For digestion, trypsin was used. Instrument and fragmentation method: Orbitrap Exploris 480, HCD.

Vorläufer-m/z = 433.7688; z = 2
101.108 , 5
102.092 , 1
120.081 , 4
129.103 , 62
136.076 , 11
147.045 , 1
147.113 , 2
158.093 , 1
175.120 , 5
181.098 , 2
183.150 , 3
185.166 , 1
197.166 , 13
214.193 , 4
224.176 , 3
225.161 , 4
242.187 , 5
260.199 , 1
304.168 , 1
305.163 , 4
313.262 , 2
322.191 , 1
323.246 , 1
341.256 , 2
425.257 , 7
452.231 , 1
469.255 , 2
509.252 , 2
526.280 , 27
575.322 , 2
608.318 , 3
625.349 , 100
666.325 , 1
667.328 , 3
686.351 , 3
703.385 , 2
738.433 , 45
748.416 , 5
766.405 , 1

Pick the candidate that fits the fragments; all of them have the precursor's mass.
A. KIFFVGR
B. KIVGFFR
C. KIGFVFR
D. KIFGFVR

KIVGFFR, candidate B. Matches (b and y ions) = 4 for A, 8 for B, 5 for C and 4 for D.

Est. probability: 0.99
Peak identities: 625.349 is y5 | 738.433 is y6 | 526.280 is y4 | 425.257 is parent-NH3(2+) | 175.120 is y1 | 101.108 is a1 | 242.187 is b2 | 225.161 is b2-NH3 | 120.081 is immonium F | 214.193 is a2 | 305.163 is y2-NH3 | 224.176 is b2-H2O | 608.318 is y5-NH3 | 509.252 is y4-NH3 | 469.255 is y3 | 341.256 is b3 | 313.262 is a3 | 323.246 is b3-H2O | 304.168 is internal VGF | 158.093 is y1-NH3 | 322.191 is y2 | 452.231 is y3-NH3